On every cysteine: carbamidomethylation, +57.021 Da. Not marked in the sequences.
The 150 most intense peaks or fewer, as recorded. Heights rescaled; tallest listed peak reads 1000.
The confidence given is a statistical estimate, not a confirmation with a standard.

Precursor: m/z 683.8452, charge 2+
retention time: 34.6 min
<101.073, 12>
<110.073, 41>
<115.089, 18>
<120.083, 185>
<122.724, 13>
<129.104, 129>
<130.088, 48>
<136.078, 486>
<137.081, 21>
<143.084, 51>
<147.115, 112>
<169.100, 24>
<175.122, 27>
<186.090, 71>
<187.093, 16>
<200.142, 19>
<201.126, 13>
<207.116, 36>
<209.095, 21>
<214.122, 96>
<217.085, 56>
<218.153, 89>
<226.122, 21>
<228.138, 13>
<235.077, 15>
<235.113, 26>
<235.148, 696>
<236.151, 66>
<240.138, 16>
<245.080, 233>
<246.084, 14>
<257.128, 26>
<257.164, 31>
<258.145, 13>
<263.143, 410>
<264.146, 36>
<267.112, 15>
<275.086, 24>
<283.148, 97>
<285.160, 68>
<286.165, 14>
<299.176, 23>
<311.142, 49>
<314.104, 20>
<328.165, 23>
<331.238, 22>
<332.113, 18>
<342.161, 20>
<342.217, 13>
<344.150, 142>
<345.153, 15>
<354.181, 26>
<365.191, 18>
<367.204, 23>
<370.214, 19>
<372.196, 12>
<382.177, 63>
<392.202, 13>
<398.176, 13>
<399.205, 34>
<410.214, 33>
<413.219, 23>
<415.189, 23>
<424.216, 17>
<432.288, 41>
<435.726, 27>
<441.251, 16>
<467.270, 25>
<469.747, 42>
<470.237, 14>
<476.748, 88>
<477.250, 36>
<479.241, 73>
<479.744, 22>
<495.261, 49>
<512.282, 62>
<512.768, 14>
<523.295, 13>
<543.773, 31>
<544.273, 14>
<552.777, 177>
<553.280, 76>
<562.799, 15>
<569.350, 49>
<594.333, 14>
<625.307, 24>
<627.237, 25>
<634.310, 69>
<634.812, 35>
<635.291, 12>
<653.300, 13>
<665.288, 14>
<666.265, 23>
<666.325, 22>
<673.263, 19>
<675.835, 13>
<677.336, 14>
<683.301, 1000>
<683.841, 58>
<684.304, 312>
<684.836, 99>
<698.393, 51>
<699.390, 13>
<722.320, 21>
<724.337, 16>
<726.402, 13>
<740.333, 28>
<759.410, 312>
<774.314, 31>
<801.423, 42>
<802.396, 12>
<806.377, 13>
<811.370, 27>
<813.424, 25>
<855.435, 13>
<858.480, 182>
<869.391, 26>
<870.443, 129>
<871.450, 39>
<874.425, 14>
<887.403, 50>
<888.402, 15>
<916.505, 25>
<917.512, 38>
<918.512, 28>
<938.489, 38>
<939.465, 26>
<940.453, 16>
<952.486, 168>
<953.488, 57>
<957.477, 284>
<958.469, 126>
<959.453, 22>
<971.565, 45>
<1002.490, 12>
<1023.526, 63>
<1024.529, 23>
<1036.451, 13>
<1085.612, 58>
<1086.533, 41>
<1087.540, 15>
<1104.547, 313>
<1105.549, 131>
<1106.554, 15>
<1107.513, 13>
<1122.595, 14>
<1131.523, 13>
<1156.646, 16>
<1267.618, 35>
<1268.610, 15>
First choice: VYFSGDEHTIAK, probability 0.99
Mods: none | Molecular formula: C62H91N15O20 | Calculated monoisotopic mass: 1365.6565 Da | Precursor mass error: +14.2 ppm | Share of listed intensity explained: 48% | Backbone bonds with an ion: 11 of 11 | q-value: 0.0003 | Measured neutral mass: 1365.676 Da
Annotation: {"235.15": "a2", "136.08": "immonium Y", "263.14": "b2", "1104.55": "y10", "957.48": "y9", "120.08": "immonium F", "552.78": "y10(2+)", "1105.55": "y10 13C", "129.10": "y1-H2O", "870.44": "y8", "147.12": "y1", "283.15": "int(YF-CO)", "218.15": "y2", "553.28": "y10(2+) 13C", "479.24": "y9(2+)", "634.31": "y11(2+)", "236.15": "a2 13C", "683.84": "prec(2+)", "698.39": "y6", "569.35": "y5", "311.14": "int(YF)", "130.09": "y1-NH3", "110.07": "immonium H", "432.29": "y4", "1086.53": "y10-H2O", "871.45": "y8 13C", "207.12": "int(FS-CO)", "264.15": "b2 13C", "1267.62": "y11", "634.81": "y11(2+) 13C", "410.21": "b3", "543.77": "y10-H2O(2+)", "435.73": "y8(2+)", "235.11": "int(FS)", "939.47": "y9-H2O", "813.42": "y7", "625.31": "y11-H2O(2+)", "331.24": "y3", "479.74": "y9(2+) 13C", "137.08": "immonium Y 13C", "200.14": "y2-H2O", "940.45": "y9-NH3", "1087.54": "y10-H2O 13C", "1106.55": "y10 13C2", "267.11": "int(EH)", "544.27": "y10-H2O(2+) 13C", "470.24": "y9-H2O(2+)", "398.18": "int(YFS)", "392.20": "b3-H2O", "201.13": "y2-NH3", "1131.52": "b10-H2O", "1036.45": "b9"}
Likely co-fragmented peptide: DEVAPEELAHEK/2 at m/z 683.84, with b2 245.08, b3 344.15, y3 413.22, b4 415.19, y7 855.44, y8 952.49, y9 1023.53, y10 1122.60

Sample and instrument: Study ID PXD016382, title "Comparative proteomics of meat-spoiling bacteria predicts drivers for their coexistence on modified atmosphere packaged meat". Sample details: material: bacterial cells; medium: meat simulation medium; time: exponential growth phase. The peptides result from digestion with trypsin. The peptide ions were fragmented by HCD; the mass spectrometer was Q Exactive HF-X.